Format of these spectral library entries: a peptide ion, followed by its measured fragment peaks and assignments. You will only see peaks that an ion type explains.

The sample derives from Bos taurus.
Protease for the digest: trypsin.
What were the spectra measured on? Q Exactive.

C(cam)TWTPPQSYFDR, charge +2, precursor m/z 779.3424
(133.043,6) (a1);(159.091,19) (imm(W));(171.112,6) (int. TP-CO);(175.118,20) (y1);(199.107,11) (int. TP);(226.118,2) (int. PQ)
(234.090,15) (a2);(244.074,12) (b2-H2O);(260.139,4) (int. TW-CO);(262.084,23) (b2);(288.133,5) (int. TW);(430.152,14) (b3-H2O)
(448.163,9) (b3);(456.713,5) (y7(2+));(505.240,17) (y8(2+));(531.201,5) (b4-H2O);(687.309,8) (y5);(815.363,3) (y6)
(912.417,24) (y7);(991.462,8) (y8-H2O);(992.447,11) (y8-NH3);(1009.469,100) (y8);(1110.516,17) (y9);(1296.597,11) (y10)
P(correct): 0.99

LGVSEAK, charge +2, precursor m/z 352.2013
(72.081,26) (imm(V));(84.045,1) (imm(E-H2O));(84.081,6) (imm(K-NH3));(86.097,100) (imm(L/I));(129.102,26) (y1-H2O);(130.086,3) (y1-NH3)
(143.117,4) (a2);(147.112,7) (y1);(157.097,4) (int. GV);(171.112,6) (b2);(200.139,1) (y2-H2O);(217.081,3) (int. SE)
(218.149,18) (y2);(288.118,3) (int. SEA);(329.181,3) (y3-H2O);(347.190,3) (y3);(416.212,4) (y4-H2O);(434.223,11) (y4)
(533.290,5) (y5);(590.312,25) (y6)
P(correct): 0.99